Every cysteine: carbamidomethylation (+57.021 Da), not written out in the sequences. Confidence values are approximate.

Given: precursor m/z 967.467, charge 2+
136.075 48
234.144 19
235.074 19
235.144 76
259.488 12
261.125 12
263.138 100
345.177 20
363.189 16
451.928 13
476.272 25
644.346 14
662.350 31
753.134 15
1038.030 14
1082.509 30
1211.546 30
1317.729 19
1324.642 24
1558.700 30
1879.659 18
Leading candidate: VYLSM(ox)LEDTGFWLESK
ID confidence: very strong
Modified residues: oxidation on M5
Calculated mass: 1932.9179 Da
Intensity explained: 84%
Organism: Homo sapiens
Measured neutral mass: 1932.919 Da
Ions assigned: {"234.144": "y2 +SK", "363.189": "y3 +E", "476.272": "y4 +L", "662.350": "y5 +W", "1082.509": "y9", "1211.546": "y10 +E", "1324.642": "y11 +L", "1558.700": "y13 +SM(ox)", "263.138": "b2 +VY", "345.177": "y3-H2O", "644.346": "y5-H2O", "235.144": "a2", "235.074": "int SM(ox)", "261.125": "int M(ox)L", "136.075": "Imm-Y"}

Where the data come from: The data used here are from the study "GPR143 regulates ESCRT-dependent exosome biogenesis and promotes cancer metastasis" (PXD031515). The sample was taken from Homo sapiens. The data come from Q Exactive.